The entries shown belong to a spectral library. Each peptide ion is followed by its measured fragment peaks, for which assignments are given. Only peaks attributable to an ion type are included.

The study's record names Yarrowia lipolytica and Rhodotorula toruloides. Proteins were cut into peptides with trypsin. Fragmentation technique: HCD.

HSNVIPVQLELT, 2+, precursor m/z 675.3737
110.070	7	immonium H
169.133	7	int. PV-CO
197.128	6	int. PV
215.137	12	y2-H2O
233.148	10	y2
242.149	4	int. QL
243.132	15	int. LE
324.675	6	b6²⁺
325.186	27	int. PVQ
356.216	5	int. LEL
371.193	9	int. QLE
374.209	8	b7²⁺
438.238	20	b8²⁺
494.780	30	b9²⁺
523.298	7	a5
533.282	6	b5-H2O
551.292	100	b5
559.301	14	b10²⁺
567.312	30	int. PVQLE
666.363	15	precursor-H2O²⁺
680.398	15	int. PVQLEL
747.415	21	b7
799.450	18	y7
875.471	63	b8
988.553	14	b9
1117.597	51	b10
Reliability: 0.99

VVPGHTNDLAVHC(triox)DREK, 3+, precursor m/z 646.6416
110.070	3	immonium H
171.148	12	a2
199.142	5	b2
418.171	6	y6²⁺
467.701	2	y7²⁺
547.283	2	y4
559.768	4	y9²⁺
580.596	100	y15³⁺
613.620	5	y16³⁺
622.255	4	int. PGHTND
698.275	6	y5
724.823	6	y12²⁺
793.348	2	y13²⁺
821.860	4	y14²⁺
835.337	7	y6
861.389	6	y15-H2O²⁺
861.879	2	y15-NH3²⁺
870.391	43	y15²⁺
1005.446	4	y8
Reliability: 0.90

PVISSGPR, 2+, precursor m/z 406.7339
158.091	2	y1-NH3
169.133	64	a2
175.119	11	y1
197.128	39	b2
255.145	5	y2-NH3
312.166	3	y3-NH3
329.192	3	y3
416.225	7	y4
503.257	42	y5
598.331	5	y6-H2O
616.340	100	y6
715.409	31	y7
Reliability: 0.99

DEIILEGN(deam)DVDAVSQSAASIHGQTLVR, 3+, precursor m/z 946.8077
175.119	8	y1
245.075	53	b2
358.159	65	b3
471.243	32	b4
584.325	10	b5
673.397	12	y6
727.889	11	y14²⁺
810.452	21	y7
812.939	14	y16²⁺
919.982	17	y18²⁺
977.502	18	y19²⁺
1035.015	17	y20²⁺
1063.528	90	y21²⁺
1119.045	19	y22-H2O²⁺
1128.046	100	y22²⁺
1184.592	78	y23²⁺
1241.132	40	y24²⁺
1454.759	33	y14
Reliability: 0.98

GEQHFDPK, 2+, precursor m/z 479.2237
110.071	6	immonium H
120.080	2	immonium F
129.102	14	y1-H2O
130.086	5	y1-NH3
147.112	14	y1
159.076	2	a2
187.072	3	b2
226.155	13	y2-H2O
244.165	100	y2
400.162	13	int. HFD
424.195	4	a4
452.189	7	b4
506.265	2	y4
528.222	5	int. QHFD
571.259	2	a5
599.258	5	b5
696.282	3	b6-H2O
714.284	86	b6
771.373	2	y6
Reliability: 0.95